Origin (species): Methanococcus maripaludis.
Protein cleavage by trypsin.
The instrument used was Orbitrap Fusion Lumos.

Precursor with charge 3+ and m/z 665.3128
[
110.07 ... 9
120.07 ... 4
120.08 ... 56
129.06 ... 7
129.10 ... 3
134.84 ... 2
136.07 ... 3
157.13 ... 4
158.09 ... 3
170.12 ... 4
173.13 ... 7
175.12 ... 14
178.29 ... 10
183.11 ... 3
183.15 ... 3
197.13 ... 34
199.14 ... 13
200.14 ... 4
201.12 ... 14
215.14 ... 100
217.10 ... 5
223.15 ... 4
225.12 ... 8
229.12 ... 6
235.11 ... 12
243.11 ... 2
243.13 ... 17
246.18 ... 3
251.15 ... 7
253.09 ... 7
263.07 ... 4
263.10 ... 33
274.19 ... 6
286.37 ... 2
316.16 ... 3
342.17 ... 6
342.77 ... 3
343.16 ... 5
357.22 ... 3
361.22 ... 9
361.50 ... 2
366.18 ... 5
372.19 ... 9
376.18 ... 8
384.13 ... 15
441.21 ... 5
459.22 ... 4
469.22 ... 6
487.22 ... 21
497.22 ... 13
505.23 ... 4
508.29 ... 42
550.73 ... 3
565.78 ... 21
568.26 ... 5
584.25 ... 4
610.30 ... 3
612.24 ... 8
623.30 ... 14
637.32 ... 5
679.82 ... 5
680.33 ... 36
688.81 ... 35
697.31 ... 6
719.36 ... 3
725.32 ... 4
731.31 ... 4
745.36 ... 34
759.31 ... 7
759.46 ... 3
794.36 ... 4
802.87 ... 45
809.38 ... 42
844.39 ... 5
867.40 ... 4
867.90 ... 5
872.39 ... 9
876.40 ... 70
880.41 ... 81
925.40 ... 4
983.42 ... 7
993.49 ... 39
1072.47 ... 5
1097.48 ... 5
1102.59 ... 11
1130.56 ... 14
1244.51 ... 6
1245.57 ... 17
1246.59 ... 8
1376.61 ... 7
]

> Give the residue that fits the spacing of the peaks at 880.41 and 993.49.
The spacing comes out at 113.08. That corresponds to leucine or isoleucine (L/I), residue mass 113.08.

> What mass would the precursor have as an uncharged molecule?
The neutral mass is 1992.917 Da, from (m/z − 1.00728) × 3.

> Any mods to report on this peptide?
No modifications to list.

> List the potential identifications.
#1 EIFDIMDHLAEGDFSVR - secure, 99%

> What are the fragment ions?
* 215.14 = a2
* 880.41 = y8
* 876.40 = y15^2
* 120.08 = immonium F
* 802.87 = y14^2
* 508.29 = y4
* 809.38 = y7
* 993.49 = y9
* 680.33 = y6
* 688.81 = y12^2
* 745.36 = y13^2
* 263.10 = int FD
* 487.22 = b4-18
* 565.78 = y10^2
* 243.13 = b2
* 1245.57 = y11
* 384.13 = int MDH
* 623.30 = y11^2
* 175.12 = y1
* 1130.56 = y10
* 201.12 = int DI-28
* 497.22 = int IMDH
* 235.11 = int FS
* 110.07 = immonium H
* 372.19 = b3-18
* 361.22 = y3
* 376.18 = int IFD
* 225.12 = b2-18
* 251.15 = int HL
* 983.42 = b8-18
* 253.09 = int DH
* 229.12 = int DI
* 274.19 = y2
* 366.18 = int DHL
* 217.10 = int FS-18
* 867.90 = y15-17^2
* 679.82 = y12-18^2
* 505.23 = b4
* 223.15 = int HL-28
* 867.40 = y15-18^2
* 158.09 = y1-17

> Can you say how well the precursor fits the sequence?
The error is -4.3 ppm, given a calculated m/z of 665.3157.

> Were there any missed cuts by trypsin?
None present.

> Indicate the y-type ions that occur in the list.
y1, y2, y3, y4, y6, y7, y8, y9, y10, y11, y12, y13, y14 and y15.